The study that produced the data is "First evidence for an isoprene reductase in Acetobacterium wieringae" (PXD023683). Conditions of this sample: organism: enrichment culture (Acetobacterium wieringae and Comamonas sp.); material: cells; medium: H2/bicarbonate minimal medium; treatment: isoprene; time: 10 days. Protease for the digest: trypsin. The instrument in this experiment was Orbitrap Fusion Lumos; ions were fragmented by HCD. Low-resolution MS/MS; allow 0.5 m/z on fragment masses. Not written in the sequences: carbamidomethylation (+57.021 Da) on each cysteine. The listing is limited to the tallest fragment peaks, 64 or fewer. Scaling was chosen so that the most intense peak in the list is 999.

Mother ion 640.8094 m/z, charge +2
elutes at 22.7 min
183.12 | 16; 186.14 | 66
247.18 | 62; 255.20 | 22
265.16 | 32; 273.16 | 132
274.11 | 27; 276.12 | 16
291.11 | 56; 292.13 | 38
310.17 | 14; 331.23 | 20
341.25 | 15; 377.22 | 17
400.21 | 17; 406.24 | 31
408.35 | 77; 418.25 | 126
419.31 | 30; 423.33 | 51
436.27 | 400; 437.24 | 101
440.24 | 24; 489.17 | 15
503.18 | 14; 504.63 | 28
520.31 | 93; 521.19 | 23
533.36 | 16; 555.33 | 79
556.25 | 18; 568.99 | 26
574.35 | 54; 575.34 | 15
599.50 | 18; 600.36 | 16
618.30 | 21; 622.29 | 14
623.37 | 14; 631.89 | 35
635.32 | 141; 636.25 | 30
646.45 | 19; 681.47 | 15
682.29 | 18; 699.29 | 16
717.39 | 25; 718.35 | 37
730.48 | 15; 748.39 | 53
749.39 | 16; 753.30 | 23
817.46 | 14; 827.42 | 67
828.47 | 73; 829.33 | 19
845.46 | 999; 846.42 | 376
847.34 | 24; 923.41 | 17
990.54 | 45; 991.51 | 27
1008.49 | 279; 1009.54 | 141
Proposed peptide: SGKYPIDNDGSK
Certainty: firm, 99%
Could also be: nothing close
Modified residues: none; Formula: C54H85N15O21; Monoisotopic mass: 1279.6044 Da; Cleavages seen: 8 of 11; Observed mass: 1279.604 Da
Fragment annotation: b3-H2O = 255.20, b3 = 273.16, y3 = 291.11, y4 = 406.24, a4 = 408.35, b4-H2O = 418.25, y8++ = 423.33, b4 = 436.27, b4 isotope = 437.24, y5 = 520.31, y5 isotope = 521.19, y10++ = 568.99, y6-NH3 = 618.30, precursor-H2O++ = 631.89, y6 = 635.32, y6 isotope = 636.25, b6 = 646.45, y7 = 748.39, y7 isotope = 749.39, y8-H2O = 827.42, y8-NH3 = 828.47, y8-NH3 isotope = 829.33, y8 = 845.46, y8 isotope = 846.42, y9 = 1008.49, y9 isotope = 1009.54